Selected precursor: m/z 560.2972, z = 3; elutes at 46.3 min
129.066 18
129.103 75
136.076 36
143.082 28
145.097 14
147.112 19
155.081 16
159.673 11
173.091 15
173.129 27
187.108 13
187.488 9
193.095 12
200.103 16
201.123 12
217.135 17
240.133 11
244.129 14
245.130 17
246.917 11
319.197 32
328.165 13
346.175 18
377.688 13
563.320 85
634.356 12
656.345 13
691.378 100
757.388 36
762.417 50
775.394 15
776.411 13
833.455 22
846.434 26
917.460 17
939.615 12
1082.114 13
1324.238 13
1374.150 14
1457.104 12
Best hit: KQQTSTTAAAGAPFTAK
Assignment confidence: 0.99
Chemical formula: C72H119N21O25
Calculated mass: 1677.8686 Da
Precursor error: +0.7 ppm
Intensity explained: 77%
Bonds covered: 8 of 16
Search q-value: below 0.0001
Source protein: Dnaj-like protein (LtaPh_3011400, A0A640KMY6)
Species: Leishmania tarentolae
Neutral mass: 1677.870 Da
Fragment ions:
y1+	147.112
y3+	319.197
y5+	563.320
y6+	634.356
y7+	691.378
y8+	762.417
y9+	833.455
b7+	775.394
b8+	846.434
b9+	917.460
y1-H2O+	129.103
y2-NH3+	201.123
b2-NH3+	240.133
b6-H2O+	656.345
b7-H2O+	757.388
internal-AG	129.066
internal-AA	143.082
internal-TA-CO	145.097
internal-TA-H2O	155.081
internal-TA	173.091
internal-AAG	200.103
internal-PF-CO	217.135
internal-TAA	244.129
internal-PF	245.130
internal-PFT-H2O	328.165
internal-PFT	346.175

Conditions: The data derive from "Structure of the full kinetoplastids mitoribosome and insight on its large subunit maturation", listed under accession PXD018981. The study covers Leishmania tarentolae and Trypanosoma cruzi cruzi. The sample was digested using trypsin. Spectra from Q Exactive.